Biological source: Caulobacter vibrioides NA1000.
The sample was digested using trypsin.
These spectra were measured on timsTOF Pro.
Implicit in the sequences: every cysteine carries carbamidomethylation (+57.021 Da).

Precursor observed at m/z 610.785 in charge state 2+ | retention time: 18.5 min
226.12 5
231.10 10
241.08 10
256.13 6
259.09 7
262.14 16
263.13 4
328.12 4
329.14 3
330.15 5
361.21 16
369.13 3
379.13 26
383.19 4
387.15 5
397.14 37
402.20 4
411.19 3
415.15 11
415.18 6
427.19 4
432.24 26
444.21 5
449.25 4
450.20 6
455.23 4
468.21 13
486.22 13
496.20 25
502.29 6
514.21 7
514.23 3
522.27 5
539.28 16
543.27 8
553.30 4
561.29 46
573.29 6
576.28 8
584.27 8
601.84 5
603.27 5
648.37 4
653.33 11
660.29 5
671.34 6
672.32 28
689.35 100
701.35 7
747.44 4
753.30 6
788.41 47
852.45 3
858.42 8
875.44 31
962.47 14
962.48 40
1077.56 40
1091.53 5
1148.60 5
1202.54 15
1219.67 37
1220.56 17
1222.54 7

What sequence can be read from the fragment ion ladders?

With a charge of 2+, the precursor at m/z 610.785 amounts to 1219.555 Da as a neutral molecule.

y-ion series, C-terminus onward, starting at 19.018 (water plus a proton):
y2 262.14: +243.12 = a gap that fits D + K, or R + S (order open)
y3 361.21: +99.07 = V
y4 432.24: +71.03 = A
y5 561.29: +129.05 = E
y6 689.35: +128.06 = Q
y7 788.41: +99.06 = V
y8 875.44: +87.03 = S
y9 962.48: +87.04 = S
y10 1091.53: +129.05 = E
MH+ - last y ion: 129.03 = E

Starting from a proton (1.007), the b series reads from the N-terminus:
b2 259.09: +258.08 = a gap consistent with E + E
b? 660.29: +401.20 = a gap (residues unknown)

These singly charged ions give only part of the sequence: EESSVQEAV[243.12].

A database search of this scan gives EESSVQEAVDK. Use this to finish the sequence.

243.12 Da is DK, whose residues add up to 243.122.
The peptide's calculated mass is 1219.557 Da.

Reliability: high
Identified fragments: 231.10 (a2) | 241.08 (b2-H2O) | 259.09 (b2) | 262.14 (y2) | 328.12 (b3-H2O) | 329.14 (internal QEA) | 361.21 (y3) | 402.20 (internal SSVQ) | 415.15 (b4-H2O) | 415.18 (internal EAVD) | 432.24 (y4) | 444.21 (internal SVQE) | 514.21 (b5-H2O) | 543.27 (y5-H2O) | 561.29 (y5) | 660.29 (b6) | 671.34 (y6-H2O) | 672.32 (y6-NH3) | 689.35 (y6) | 788.41 (y7) | 858.42 (y8-NH3) | 875.44 (y8) | 962.48 (y9) | 1091.53 (y10) | 1220.56 (p)